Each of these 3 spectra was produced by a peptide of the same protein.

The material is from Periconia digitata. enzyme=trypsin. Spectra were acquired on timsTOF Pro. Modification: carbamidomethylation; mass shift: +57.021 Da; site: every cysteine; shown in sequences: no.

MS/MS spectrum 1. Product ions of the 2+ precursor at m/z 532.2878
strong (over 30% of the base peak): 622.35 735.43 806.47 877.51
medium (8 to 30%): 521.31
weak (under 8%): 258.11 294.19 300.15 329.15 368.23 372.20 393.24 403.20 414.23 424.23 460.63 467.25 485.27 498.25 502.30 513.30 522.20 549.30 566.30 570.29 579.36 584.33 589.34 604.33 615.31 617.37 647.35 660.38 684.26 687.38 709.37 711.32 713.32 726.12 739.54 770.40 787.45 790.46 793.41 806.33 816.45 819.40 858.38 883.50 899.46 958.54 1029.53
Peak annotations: y7 at 806.47, y6 at 735.43, y8 at 877.51, y5 at 622.35, y4 at 521.31, b4 at 329.15, y3 at 393.24, b3 at 258.11, y5-H2O at 604.33, y6^2+ at 368.23, b8 at 770.40, b9-H2O at 899.46, b5-H2O at 424.23
Call: DAAAITQVFK, 99%

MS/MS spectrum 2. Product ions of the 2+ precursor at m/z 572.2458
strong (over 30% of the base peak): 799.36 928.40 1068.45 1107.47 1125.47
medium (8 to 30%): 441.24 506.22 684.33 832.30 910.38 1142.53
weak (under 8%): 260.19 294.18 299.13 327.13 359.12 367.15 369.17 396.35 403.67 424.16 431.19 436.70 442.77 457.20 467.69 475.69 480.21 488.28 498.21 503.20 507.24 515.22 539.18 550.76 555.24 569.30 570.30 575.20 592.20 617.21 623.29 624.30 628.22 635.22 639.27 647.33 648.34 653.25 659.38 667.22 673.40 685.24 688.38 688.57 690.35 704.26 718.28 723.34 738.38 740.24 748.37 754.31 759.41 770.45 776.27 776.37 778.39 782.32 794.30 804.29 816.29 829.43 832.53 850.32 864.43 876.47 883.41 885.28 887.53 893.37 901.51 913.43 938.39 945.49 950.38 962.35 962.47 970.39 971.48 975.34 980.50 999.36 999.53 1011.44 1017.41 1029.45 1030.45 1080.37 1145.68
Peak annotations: y6 at 799.36, y7 at 928.40, y9-H2O at 1068.45, y5 at 684.33, y3 at 441.24, y8-H2O^2+ at 506.22, y7-H2O at 910.38, b8-H2O at 832.30, y4 at 569.30, b8 at 850.32, y8-H2O at 1011.44, b4-H2O at 327.13, y2 at 294.18, y8^2+ at 515.22, b7-H2O at 685.24, int(DDQ) at 359.12, y6-NH3 at 782.32, b6 at 575.20, y8 at 1029.45
Call: GGTEDDQFFK, 99%

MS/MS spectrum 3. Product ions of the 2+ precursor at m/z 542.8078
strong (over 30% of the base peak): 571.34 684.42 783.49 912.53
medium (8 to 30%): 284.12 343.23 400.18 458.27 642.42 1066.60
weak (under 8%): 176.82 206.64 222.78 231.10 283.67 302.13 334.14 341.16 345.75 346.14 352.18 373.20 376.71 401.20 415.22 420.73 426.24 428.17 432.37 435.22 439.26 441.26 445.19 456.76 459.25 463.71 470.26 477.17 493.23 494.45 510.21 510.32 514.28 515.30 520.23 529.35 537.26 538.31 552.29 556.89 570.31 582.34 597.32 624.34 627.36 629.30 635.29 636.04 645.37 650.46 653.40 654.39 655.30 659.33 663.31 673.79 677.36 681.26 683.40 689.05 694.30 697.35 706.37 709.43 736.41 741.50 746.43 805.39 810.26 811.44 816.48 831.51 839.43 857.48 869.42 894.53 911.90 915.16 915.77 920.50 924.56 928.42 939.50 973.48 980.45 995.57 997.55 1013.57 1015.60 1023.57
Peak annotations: y7 at 783.49, y6 at 684.42, y8 at 912.53, y5 at 571.34, y3 at 343.23, b3-H2O at 284.12, y9 at 1013.57, y8-H2O at 894.53, b4 at 401.20, b3 at 302.13, b6 at 627.36, b9-H2O at 920.50, y9-H2O at 995.57, int(LLDP) at 439.26, int(TE) at 231.10, b8 at 839.43, b5 at 514.28
Call: ATEVLLDPVK, 99%

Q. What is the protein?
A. J domain-containing protein (PDIGIT_LOCUS13171, A0A9W4URB0).

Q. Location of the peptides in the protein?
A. GGTEDDQFFK (139-148), ATEVLLDPVK (153-162), DAAAITQVFK (414-423).

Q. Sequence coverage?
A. The sequence coverage is 30 of 444 residues, equal to 7%.